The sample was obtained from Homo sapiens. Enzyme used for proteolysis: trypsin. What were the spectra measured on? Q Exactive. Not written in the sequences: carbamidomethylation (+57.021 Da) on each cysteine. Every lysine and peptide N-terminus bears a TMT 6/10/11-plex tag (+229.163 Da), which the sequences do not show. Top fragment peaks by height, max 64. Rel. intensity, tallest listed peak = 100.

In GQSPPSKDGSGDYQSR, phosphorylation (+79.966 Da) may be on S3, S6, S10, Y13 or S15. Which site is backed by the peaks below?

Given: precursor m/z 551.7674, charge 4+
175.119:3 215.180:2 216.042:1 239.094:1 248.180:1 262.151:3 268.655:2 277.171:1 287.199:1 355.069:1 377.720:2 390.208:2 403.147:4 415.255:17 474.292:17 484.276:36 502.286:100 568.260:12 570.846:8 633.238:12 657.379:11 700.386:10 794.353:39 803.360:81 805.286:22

Y13 bears the modification, and the peptide is GQSPPSKDGSGDY[Phospho]QSR. Y13 accounts for y2 at 262.151 and y3 at 390.208, which S15 cannot do. Y13 fits y4 at 633.238, b10++ at 700.386 and y6 at 805.286; the alternative, S10, fails to. A modification at Y13 accounts for y4 at 633.238, b10++ at 700.386 and y6 at 805.286, whereas one at S6 does not.

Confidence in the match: 99%
Ion assignments: 175.119 is y1, 216.042 is immonium Y(ph), 262.151 is y2, 390.208 is y3, 403.147 is y6++, 415.255 is b2, 474.292 is a3, 484.276 is b3-H2O, 502.286 is b3, 568.260 is y13+++, 570.846 is b7++, 633.238 is y4, 657.379 is int. PSKD, 700.386 is b10++, 794.353 is y12-H2O++, 803.360 is y12++, 805.286 is y6